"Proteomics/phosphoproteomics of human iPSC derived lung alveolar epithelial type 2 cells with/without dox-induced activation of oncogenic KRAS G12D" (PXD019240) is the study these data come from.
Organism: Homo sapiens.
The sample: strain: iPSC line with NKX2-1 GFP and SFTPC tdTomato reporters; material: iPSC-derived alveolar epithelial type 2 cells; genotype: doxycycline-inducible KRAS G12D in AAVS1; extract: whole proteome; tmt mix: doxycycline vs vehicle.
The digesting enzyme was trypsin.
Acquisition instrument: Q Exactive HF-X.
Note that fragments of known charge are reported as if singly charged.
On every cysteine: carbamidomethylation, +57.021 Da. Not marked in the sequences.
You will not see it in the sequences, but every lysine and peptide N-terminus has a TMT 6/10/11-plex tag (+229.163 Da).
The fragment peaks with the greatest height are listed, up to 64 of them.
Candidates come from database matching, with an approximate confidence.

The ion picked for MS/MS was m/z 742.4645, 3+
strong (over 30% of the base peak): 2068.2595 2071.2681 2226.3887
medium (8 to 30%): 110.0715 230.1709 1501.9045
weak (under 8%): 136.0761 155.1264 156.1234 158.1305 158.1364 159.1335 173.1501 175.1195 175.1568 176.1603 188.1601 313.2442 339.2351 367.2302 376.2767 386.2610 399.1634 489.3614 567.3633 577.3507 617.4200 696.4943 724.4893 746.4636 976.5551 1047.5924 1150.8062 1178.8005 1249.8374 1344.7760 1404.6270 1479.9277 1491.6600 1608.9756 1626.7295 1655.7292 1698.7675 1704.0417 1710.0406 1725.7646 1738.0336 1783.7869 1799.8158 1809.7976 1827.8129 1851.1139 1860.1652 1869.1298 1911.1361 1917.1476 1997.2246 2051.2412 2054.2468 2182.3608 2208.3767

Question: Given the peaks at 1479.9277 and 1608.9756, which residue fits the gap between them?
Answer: That is a gap of 129.0479, so it matches glutamate (E) (residue mass 129.0426).

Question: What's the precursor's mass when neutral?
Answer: Neutral mass = 3 × (m/z − 1.00728) = 2224.372 Da.

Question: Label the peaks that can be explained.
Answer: 110.0715 immonium H | 230.1709 cleaved tag | 339.2351 a(1) | 367.2302 b(1) | 376.2767 y(1) | 489.3614 y(2) | 617.4200 y(3) | 696.4943 a(2) | 724.4893 b(2) | 746.4636 y(4) | 976.5551 y(6) | 1047.5924 y(7) | 1150.8062 a(4) | 1178.8005 b(4) | 1249.8374 b(5) | 1479.9277 b(7) | 1501.9045 y(9) | 1608.9756 b(8)

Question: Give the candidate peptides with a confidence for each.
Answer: {"HKPKATEEQLK": "99%"}

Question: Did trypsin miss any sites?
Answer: 1, namely after K4.

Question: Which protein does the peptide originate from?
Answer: Albumin (ALB, P02769, Bos taurus), residues 558 to 568.